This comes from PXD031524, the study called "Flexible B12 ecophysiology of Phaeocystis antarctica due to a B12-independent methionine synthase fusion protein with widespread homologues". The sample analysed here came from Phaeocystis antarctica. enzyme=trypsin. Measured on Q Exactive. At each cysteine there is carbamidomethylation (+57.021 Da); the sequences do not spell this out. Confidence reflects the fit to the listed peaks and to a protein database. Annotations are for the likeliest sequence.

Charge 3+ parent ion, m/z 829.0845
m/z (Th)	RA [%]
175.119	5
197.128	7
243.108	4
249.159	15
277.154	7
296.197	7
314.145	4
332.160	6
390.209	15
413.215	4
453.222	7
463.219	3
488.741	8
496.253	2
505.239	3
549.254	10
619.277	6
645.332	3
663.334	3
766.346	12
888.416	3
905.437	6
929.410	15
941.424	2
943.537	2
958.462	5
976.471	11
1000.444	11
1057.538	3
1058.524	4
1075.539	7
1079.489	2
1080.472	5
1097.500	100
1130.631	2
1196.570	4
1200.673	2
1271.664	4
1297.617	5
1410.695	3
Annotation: 175.12 (y1), 390.21 (y3), 505.24 (y4), 619.28 (y5), 766.35 (y6), 929.41 (y7), 1000.44 (y8), 1097.50 (y9), 549.25 (y9++), 1196.57 (y10), 1297.62 (y11), 1410.70 (y12), 277.15 (b2), 463.22 (b4), 663.33 (b6), 905.44 (b8), 976.47 (b9), 1075.54 (b10), 1079.49 (y9-H2O), 1080.47 (y9-NH3), 888.42 (b8-NH3), 958.46 (b9-H2O), 1057.54 (b10-H2O), 1058.52 (b10-NH3), 1271.66 (b12-H2O), 249.16 (a2), 197.13 (internal VP), 243.11 (internal NQ), 314.15 (internal NQA), 332.16 (internal PAY), 413.22 (internal VNQA)
Best hit: YLGETVNQAVITVPAYFNDSQR
Confidence: near certain
Other candidates: none found
Mods: none
Precursor mass error: +1.3 ppm
Bonds covered: 16 of 21
Source protein: Chaperone protein DnaK (dnaK, G9FI63)
Residues: 129-150
Species: Phaeocystis antarctica
Neutral mass: 2484.232 Da